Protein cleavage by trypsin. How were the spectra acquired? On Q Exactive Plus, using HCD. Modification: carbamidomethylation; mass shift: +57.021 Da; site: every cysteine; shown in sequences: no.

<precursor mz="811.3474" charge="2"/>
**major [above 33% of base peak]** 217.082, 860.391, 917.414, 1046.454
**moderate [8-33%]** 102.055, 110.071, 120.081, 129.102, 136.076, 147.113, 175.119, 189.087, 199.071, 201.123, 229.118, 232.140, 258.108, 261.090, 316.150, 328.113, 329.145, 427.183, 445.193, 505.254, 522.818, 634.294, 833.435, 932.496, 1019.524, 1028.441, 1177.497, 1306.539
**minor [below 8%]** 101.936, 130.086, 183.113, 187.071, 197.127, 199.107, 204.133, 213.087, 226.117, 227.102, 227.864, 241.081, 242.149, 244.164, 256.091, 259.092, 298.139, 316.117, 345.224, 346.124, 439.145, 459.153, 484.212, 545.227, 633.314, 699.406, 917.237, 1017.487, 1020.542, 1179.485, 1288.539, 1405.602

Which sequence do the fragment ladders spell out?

With a charge of 2+, the precursor at m/z 811.3474 amounts to 1620.680 Da as a neutral molecule.

Starting from water plus a proton (19.018), the y series reads from the C-terminus:
y1 175.119: +156.101 = R
y2 232.140: +57.021 = G
y3 345.224: +113.084 = L/I
y4 505.254: +160.030 = C(+57.02)
y5 634.294: +129.040 = E
y7 860.391: +226.097 = a gap that fits E + P (order open)
y8 917.414: +57.023 = G
y9 1046.454: +129.040 = E
y10 1177.497: +131.043 = M
y11 1306.539: +129.042 = E
y12 1405.602: +99.063 = V
Mass difference, last y ion to MH+: 216.09 = a gap that fits D + T, or E + S (order open)

The b-ion series, read from the N-terminus, with a start of 1.007 (one proton):
b2 217.082: +216.075 = a gap that fits D + T, or E + S (order open)
b3 316.150: +99.068 = V
b4 445.193: +129.043 = E

Sequence with mass gaps: [216.075]VEMEG[226.097]ECLGR. Leu and Ile weigh the same, so both are written L.

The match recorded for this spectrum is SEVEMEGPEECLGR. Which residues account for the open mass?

Gap 216.075 -> SE (216.075)
Gap 226.097 -> PE (226.095)
Its calculated mass is 1620.676 Da, and the precursor gives 1620.680.

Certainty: firm
Peak labels:
ion	m/z
imm E	102.06
y1	175.12
internal EG	187.07
a2	189.09
b2-H2O	199.07
internal PE-CO	199.11
internal EV-CO	201.12
b2	217.08
internal PE	227.10
internal EV	229.12
y2	232.14
internal EE-H2O	241.08
internal EE	259.09
internal EM	261.09
b3-H2O	298.14
b3	316.15
y3	345.22
b4-H2O	427.18
b4	445.19
y4	505.25
y5	634.29
y7	860.39
y8	917.41
y9-H2O	1028.44
y9	1046.45
y10	1177.50
y11-H2O	1288.54
y11	1306.54
y12	1405.60